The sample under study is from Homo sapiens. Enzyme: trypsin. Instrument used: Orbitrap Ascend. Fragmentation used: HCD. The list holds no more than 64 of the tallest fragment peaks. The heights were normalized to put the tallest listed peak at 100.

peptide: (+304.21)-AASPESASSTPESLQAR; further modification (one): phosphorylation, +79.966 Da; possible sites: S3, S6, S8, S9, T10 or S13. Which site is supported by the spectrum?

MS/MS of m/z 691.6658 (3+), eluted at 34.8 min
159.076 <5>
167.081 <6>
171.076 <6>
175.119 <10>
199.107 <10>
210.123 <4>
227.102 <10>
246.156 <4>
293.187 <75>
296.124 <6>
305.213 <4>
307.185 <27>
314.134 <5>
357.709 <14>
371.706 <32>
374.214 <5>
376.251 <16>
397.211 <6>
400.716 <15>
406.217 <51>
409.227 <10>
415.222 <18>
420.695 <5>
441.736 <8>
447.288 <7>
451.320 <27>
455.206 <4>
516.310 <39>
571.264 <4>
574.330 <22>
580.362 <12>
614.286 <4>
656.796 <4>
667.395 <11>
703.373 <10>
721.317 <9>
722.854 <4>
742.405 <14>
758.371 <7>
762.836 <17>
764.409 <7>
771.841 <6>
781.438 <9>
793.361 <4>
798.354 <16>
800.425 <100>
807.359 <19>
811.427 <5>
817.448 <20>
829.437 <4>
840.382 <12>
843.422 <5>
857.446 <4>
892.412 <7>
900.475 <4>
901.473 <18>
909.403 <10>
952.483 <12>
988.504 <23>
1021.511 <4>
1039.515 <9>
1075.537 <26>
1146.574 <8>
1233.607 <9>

S3, not S6, is consistent with b3 at 614.286 and y12 at 1233.607. Take y10 at 1075.537, y11 at 1146.574 and y12 at 1233.607: this evidence fits S3 and not S8. The observation of y9 at 988.504, y10 at 1075.537 and y12 at 1233.607 is consistent with S3 and inconsistent with S9. The position is S3, as in (+304.21)-AAS(+79.97)PESASSTPESLQAR.

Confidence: 99%
Matched peaks:
int. SA: 159.08
y1: 175.12
int. TP: 199.11
int. PE: 227.10
y2: 246.16
int. PES-H2O: 296.12
cleaved tag: 305.21
int. PES: 314.13
y3: 374.21
b1: 376.25
y7^2: 400.72
b2: 447.29
b3-H3PO4: 516.31
y5: 574.33
b3: 614.29
y6: 703.37
b5-H3PO4: 742.41
y7: 800.43
b6-H3PO4: 829.44
b5: 840.38
b7-H3PO4: 900.48
y8: 901.47
b6-H2O: 909.40
y9: 988.50
y10: 1075.54
y11: 1146.57
y12: 1233.61